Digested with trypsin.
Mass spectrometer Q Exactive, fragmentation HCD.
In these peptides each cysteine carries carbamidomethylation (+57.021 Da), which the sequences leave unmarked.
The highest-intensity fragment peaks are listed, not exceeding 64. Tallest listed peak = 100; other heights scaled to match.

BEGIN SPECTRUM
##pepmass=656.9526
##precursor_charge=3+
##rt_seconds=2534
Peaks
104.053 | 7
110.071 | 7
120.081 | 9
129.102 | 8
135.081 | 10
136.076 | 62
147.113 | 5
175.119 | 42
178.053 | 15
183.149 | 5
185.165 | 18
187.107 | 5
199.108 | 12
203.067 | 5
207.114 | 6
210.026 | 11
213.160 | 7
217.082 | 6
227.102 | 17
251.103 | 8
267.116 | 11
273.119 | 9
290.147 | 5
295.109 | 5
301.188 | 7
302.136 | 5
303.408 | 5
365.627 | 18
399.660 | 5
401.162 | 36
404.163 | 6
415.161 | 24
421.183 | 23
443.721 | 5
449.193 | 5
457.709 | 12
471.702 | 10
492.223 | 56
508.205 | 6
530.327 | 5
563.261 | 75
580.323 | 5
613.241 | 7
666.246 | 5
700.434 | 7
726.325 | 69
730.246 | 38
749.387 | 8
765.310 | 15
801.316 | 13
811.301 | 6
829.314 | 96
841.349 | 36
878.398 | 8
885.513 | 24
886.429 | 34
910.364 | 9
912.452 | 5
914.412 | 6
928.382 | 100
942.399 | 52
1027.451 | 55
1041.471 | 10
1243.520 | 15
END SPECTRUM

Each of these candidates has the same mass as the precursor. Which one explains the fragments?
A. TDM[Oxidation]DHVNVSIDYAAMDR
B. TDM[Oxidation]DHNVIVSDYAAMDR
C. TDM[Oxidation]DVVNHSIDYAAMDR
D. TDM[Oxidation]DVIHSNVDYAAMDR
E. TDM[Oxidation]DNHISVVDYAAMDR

B, TDM[Oxidation]DHNVIVSDYAAMDR. b and y ions matched in the spectrum: 14 for A, 18 for B, 12 for C, 9 for D and 11 for E.

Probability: 99%
Fragment matches: y(1)+ 175.119 | y(2)+ 290.147 | y(3)+ 421.183 | y(4)+ 492.223 | y(5)+ 563.261 | y(6)+ 726.325 | y(7)+ 841.349 | y(8)+ 928.382 | y(9)+ 1027.451 | b(2)+ 217.082 | b(6)+ 730.246 | b(6)++ 365.627 | b(7)+ 829.314 | b(7)++ 415.161 | b(8)+ 942.399 | b(8)++ 471.702 | b(9)+ 1041.471 | b(11)+ 1243.520 | y(2)-NH3+ 273.119 | y(3)-NH3+ 404.163 | y(8)-H2O+ 910.364 | b(6)-CH4SO+ 666.246 | b(7)-H2O+ 811.301 | b(8)-CH4SO+ 878.398 | a(7)+ 801.316 | int. VI-CO 185.165 | int. VS 187.107 | int. SD 203.067 | int. VI 213.160 | int. VSD 302.136 | immonium M 104.053 | immonium H 110.071 | immonium Y 136.076